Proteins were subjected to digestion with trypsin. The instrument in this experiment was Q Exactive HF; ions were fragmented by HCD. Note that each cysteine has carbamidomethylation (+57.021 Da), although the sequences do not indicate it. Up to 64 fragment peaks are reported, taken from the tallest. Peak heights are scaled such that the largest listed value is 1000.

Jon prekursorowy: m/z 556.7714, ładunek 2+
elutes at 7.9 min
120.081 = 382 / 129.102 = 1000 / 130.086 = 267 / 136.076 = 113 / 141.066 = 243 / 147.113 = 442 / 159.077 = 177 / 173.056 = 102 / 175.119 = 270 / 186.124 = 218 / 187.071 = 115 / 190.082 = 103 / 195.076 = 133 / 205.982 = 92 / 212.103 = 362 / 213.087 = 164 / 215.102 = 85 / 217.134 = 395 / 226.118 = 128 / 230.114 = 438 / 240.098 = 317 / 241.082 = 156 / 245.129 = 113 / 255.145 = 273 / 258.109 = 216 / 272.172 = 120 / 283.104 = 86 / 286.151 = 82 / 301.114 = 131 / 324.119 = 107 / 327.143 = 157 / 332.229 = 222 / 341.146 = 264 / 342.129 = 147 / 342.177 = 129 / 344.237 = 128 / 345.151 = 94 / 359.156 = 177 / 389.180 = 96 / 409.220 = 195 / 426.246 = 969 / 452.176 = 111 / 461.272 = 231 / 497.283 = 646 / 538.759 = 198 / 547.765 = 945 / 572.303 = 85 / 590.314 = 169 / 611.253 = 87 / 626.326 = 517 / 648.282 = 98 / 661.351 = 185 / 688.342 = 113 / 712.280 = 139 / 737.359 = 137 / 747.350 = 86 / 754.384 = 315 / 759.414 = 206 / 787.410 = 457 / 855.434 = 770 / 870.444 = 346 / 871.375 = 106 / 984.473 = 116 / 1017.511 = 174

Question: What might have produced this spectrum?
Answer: QETQEAPGPR (confidence 99%)

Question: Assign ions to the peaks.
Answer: 175.12 [y1] | 272.17 [y2] | 426.25 [y4] | 497.28 [y5] | 626.33 [y6] | 754.38 [y7] | 855.43 [y8] | 984.47 [y9] | 258.11 [b2] | 359.16 [b3] | 255.15 [y2-NH3] | 409.22 [y4-NH3] | 737.36 [y7-NH3] | 240.10 [b2-H2O] | 241.08 [b2-NH3] | 341.15 [b3-H2O] | 342.13 [b3-NH3] | 230.11 [a2] | 547.77 [p-H2O^2] | 226.12 [internal APG]

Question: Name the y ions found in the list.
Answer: y1, y2, y4, y5, y6, y7, y8 and y9.